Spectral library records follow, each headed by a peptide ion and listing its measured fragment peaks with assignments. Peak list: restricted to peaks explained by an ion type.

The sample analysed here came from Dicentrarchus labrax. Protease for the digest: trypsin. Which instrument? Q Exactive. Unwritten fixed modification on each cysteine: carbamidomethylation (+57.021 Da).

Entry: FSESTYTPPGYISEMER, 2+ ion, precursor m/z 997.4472
<peaks>
mz: 175.119; rel: 4; ion: y1
mz: 199.071; rel: 4; ion: internal-SE-18
mz: 199.107; rel: 3; ion: internal-TP
mz: 217.082; rel: 5; ion: internal-SE
mz: 217.097; rel: 5; ion: b2-18
mz: 235.107; rel: 7; ion: b2
mz: 265.118; rel: 3; ion: internal-TY
mz: 286.102; rel: 4; ion: internal-SES-18
mz: 304.114; rel: 3; ion: internal-SES
mz: 318.144; rel: 4; ion: internal-PGY
mz: 346.139; rel: 4; ion: b3-18
mz: 364.151; rel: 4; ion: b3
mz: 435.202; rel: 3; ion: y3
mz: 589.779; rel: 6; ion: y10^2
mz: 651.274; rel: 4; ion: y5
mz: 764.358; rel: 3; ion: y6
mz: 984.443; rel: 7; ion: y8
mz: 1081.491; rel: 12; ion: y9
mz: 1160.535; rel: 5; ion: y10-18
mz: 1161.526; rel: 7; ion: y10-17
mz: 1178.549; rel: 100; ion: y10
mz: 1279.599; rel: 24; ion: y11
mz: 1442.662; rel: 10; ion: y12
mz: 1543.712; rel: 4; ion: y13
mz: 1630.750; rel: 3; ion: y14
</peaks>
How sure: 99%

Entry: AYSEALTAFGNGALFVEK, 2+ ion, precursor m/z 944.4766
<peaks>
mz: 130.086; rel: 15; ion: y1-17
mz: 136.076; rel: 55; ion: imm. Y
mz: 147.113; rel: 22; ion: y1
mz: 157.134; rel: 11; ion: internal-AL-28
mz: 173.092; rel: 7; ion: internal-TA
mz: 185.128; rel: 10; ion: internal-AL
mz: 199.071; rel: 11; ion: internal-SE-18
mz: 201.087; rel: 11; ion: internal-EA
mz: 207.113; rel: 47; ion: a2
mz: 217.082; rel: 29; ion: internal-SE
mz: 219.149; rel: 6; ion: internal-FV-28
mz: 235.108; rel: 24; ion: b2
mz: 242.150; rel: 7; ion: internal-GAL
mz: 247.144; rel: 12; ion: internal-FV
mz: 251.103; rel: 11; ion: internal-YS
mz: 258.145; rel: 25; ion: y2-18
mz: 261.160; rel: 7; ion: internal-LF
mz: 268.166; rel: 13; ion: internal-ALT-18
mz: 270.108; rel: 24; ion: internal-SEA-18
mz: 276.155; rel: 29; ion: y2
mz: 286.176; rel: 6; ion: internal-ALT
mz: 288.119; rel: 84; ion: internal-SEA
mz: 304.129; rel: 21; ion: b3-18
mz: 322.139; rel: 22; ion: b3
mz: 362.135; rel: 11; ion: internal-YSE-18
mz: 375.224; rel: 32; ion: y3
mz: 380.146; rel: 10; ion: internal-YSE
mz: 401.204; rel: 9; ion: internal-SEAL
mz: 433.172; rel: 26; ion: b4-18
mz: 451.181; rel: 26; ion: b4
mz: 494.224; rel: 14; ion: a5
mz: 504.208; rel: 22; ion: b5-18
mz: 522.221; rel: 23; ion: b5
mz: 522.292; rel: 68; ion: y4
mz: 617.294; rel: 8; ion: b6-18
mz: 635.305; rel: 12; ion: b6
mz: 635.375; rel: 29; ion: y5
mz: 706.413; rel: 11; ion: y6
mz: 718.342; rel: 11; ion: b7-18
mz: 763.436; rel: 22; ion: y7
mz: 877.473; rel: 12; ion: y8
mz: 934.499; rel: 82; ion: y9
mz: 1081.567; rel: 100; ion: y10
mz: 1152.605; rel: 65; ion: y11
mz: 1236.635; rel: 11; ion: y12-17
mz: 1253.654; rel: 97; ion: y12
mz: 1366.739; rel: 31; ion: y13
mz: 1437.777; rel: 8; ion: y14
</peaks>
How sure: 99%